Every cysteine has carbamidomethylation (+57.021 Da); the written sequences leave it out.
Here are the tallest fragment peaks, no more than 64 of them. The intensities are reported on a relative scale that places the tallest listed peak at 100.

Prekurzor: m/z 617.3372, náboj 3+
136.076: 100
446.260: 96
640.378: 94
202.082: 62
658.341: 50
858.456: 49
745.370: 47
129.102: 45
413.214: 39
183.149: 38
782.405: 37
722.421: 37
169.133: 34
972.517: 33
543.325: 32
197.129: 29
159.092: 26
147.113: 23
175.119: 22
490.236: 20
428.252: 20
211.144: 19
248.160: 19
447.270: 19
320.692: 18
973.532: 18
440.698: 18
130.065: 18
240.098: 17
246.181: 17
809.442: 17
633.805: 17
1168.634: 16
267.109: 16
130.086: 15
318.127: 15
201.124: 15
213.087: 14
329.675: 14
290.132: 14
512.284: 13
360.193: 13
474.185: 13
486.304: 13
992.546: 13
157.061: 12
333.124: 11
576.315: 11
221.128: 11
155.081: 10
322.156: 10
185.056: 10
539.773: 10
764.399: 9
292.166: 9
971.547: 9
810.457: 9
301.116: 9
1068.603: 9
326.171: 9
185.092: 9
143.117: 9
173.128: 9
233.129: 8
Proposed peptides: {"YKEITFPILSPDPTTK": "99%"}
Elemental formula: C87H136N18O26; Theoretical neutral mass: 1848.9873 Da; Precursor neutral mass: 1848.990 Da; Order taken from the database: Y1-K2, E3-F6, P11-D12, P13-T14
Peak annotations:
Y immonium 136.076
y4 446.260
y6 658.341
y8 858.456
y7 745.370
y1-H2O 129.102
b6 782.405
y1 147.113
y4-H2O 428.252
y2 248.160
y1-NH3 130.086
y6++ 329.675
b8 992.546
b6-H2O 764.399
b2 292.166
y9 971.547
y10 1068.603

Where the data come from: Biological source: Glycine max. Sample conditions: material: leaf; setting: growth chamber, vermiculite; time: 28 days after planting. Protein cleavage by trypsin. The measurements were made on Q Exactive HF.